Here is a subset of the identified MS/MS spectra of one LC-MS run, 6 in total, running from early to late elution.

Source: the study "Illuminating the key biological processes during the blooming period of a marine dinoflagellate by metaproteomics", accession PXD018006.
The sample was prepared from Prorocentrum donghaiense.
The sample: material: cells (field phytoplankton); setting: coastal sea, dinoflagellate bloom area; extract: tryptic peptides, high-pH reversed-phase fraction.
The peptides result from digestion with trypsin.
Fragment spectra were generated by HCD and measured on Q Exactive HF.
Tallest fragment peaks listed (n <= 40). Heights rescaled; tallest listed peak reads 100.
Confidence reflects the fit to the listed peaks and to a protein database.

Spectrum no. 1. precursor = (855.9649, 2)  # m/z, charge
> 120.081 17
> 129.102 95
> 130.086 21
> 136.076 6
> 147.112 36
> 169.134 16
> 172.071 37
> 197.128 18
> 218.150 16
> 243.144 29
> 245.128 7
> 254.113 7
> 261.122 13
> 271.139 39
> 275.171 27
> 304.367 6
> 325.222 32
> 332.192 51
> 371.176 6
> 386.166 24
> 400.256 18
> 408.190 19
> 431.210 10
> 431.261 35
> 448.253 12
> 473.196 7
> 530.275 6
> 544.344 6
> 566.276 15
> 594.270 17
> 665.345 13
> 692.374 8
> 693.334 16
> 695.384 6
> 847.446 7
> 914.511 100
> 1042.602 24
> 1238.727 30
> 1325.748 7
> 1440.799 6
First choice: [Carbamyl]-GAVDSPVKPMAAIVGGAK [0.90]
Mods: carbamylation on the N-terminus
Marked peaks: y1-H2O at 129.102; y1-NH3 at 130.086; y1 at 147.112; PV-CO internal at 169.134; b2 at 172.071; PV internal at 197.128; y2 at 218.150; a3 at 243.144; b3 at 271.139; y3 at 275.171; PVK internal at 325.222; y4 at 332.192; PMAA internal at 371.176; b4 at 386.166; y5 at 431.261; b5 at 473.196; y6 at 544.344; precursor-NH3 2+ at 847.446; y10 at 914.511; y11 at 1042.602; y13 at 1238.727; y14 at 1325.748

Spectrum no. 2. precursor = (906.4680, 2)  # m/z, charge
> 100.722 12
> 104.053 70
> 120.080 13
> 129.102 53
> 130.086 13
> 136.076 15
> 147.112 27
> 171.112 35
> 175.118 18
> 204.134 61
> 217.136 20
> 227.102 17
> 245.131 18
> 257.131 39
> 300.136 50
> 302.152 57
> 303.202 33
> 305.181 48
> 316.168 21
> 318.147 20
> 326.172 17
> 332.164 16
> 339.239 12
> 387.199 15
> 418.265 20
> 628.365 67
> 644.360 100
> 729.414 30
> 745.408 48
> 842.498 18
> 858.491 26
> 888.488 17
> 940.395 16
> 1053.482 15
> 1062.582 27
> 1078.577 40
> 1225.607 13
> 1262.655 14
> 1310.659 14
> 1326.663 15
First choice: VSMLATMGYITPEITGK [0.90]
Mods: none
Marked peaks: M immonium at 104.053; y1-H2O at 129.102; y1-NH3 at 130.086; Y immonium at 136.076; y1 at 147.112; y2 at 204.134; ML-CO internal at 217.136; PE internal at 227.102; ML internal at 245.131; b3-H2O at 300.136; y3 at 305.181; MLA internal at 316.168; b3 at 318.147; SML internal at 332.164; y4 at 418.265; y6 at 644.360; y7 at 745.408; y8 at 858.491; y10 at 1078.577; y12 at 1310.659

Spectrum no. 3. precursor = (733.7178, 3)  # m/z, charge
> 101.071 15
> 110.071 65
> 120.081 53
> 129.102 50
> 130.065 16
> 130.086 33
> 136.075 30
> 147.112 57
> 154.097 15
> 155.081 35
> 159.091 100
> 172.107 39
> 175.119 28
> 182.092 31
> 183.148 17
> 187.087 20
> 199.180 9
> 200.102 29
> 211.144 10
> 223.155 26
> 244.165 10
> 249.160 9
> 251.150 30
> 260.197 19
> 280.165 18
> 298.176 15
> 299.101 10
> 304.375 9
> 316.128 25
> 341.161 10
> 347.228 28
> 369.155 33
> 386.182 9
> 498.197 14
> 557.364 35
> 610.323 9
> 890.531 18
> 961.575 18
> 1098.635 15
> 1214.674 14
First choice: QAWEYIATHHAGYLPISIK with an M+1 precursor [0.99]
Mods: none
Marked peaks: a1 at 101.071; H immonium at 110.071; y1-H2O at 129.102; y1-NH3 at 130.086; Y immonium at 136.075; y1 at 147.112; W immonium at 159.091; a2 at 172.107; b2-H2O at 182.092; LP-CO internal at 183.148; b2 at 200.102; LP internal at 211.144; y2 at 260.197; PIS-H2O internal at 280.165; PIS internal at 298.176; WE internal at 316.128; y3 at 347.228; b3-NH3 at 369.155; b3 at 386.182; b4-NH3 at 498.197; y5 at 557.364; y8 at 890.531; y9 at 961.575; y10 at 1098.635

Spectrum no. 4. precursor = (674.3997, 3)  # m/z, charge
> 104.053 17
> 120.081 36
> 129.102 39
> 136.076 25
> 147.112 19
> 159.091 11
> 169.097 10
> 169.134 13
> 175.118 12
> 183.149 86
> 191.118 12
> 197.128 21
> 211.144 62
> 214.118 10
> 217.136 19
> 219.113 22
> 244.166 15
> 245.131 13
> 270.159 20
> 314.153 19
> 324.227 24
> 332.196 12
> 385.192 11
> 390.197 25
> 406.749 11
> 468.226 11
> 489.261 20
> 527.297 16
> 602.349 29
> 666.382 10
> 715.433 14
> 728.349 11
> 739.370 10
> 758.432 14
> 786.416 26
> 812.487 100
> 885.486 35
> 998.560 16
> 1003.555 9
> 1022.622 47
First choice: LKEAMVGGVLPLPLIVNEK with an M+1 precursor [0.99]
Mods: none
Marked peaks: M immonium at 104.053; y1-H2O at 129.102; y1 at 147.112; VGG internal at 214.118; LPL internal at 324.227; y3 at 390.197; y7 2+ at 406.749; y4 at 489.261; y5 at 602.349; PLIVNE internal at 666.382; y6 at 715.433; b8 at 786.416; y7 at 812.487; b9 at 885.486; b10 at 998.560; y9 at 1022.622

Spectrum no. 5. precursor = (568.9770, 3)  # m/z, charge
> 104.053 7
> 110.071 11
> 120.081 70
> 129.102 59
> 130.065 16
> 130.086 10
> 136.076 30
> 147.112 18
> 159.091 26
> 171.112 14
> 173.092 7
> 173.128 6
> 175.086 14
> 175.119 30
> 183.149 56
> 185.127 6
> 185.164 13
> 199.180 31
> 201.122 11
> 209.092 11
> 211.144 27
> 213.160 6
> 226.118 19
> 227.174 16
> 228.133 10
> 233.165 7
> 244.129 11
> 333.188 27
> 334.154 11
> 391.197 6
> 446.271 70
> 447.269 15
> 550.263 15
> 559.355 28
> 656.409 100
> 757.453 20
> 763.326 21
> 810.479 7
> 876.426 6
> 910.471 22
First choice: DKFWADLATPILSAR with an M+1 precursor [0.99]
Mods: none
Marked peaks: F immonium at 120.081; W immonium at 159.091; AT internal at 173.092; LS-CO internal at 173.128; y1 at 175.119; PI-CO internal at 183.149; LA internal at 185.127; IL-CO internal at 199.180; LS internal at 201.122; PI internal at 211.144; b2-H2O at 226.118; IL internal at 227.174; b2 at 244.129; y3 at 333.188; FW internal at 334.154; b3 at 391.197; y4 at 446.271; y5 at 559.355; y6 at 656.409; y7 at 757.453; y8-H2O at 810.479; b7 at 876.426

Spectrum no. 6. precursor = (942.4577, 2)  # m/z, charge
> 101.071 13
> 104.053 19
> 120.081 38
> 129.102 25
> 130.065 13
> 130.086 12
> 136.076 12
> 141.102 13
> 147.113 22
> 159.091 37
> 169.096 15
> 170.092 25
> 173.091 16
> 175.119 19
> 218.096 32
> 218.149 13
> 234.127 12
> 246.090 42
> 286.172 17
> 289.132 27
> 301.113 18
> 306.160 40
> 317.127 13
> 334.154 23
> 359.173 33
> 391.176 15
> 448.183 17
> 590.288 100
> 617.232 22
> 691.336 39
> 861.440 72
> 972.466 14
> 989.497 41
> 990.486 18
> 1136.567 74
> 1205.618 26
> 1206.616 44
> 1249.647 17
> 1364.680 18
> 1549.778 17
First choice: WFGQDIFQGLTPSSGSR with an M+1 precursor [0.99]
Mods: none
Marked peaks: Q immonium at 101.071; F immonium at 120.081; W immonium at 159.091; y1 at 175.119; GQD internal at 301.113; a2 at 306.160; b2 at 334.154; b3 at 391.176; FGQD internal at 448.183; y6 at 590.288; b5-NH3 at 617.232; y7 at 691.336; y9 at 861.440; y10-NH3 at 972.466; y10 at 989.497; y11 at 1136.567; y12 at 1249.647; y13 at 1364.680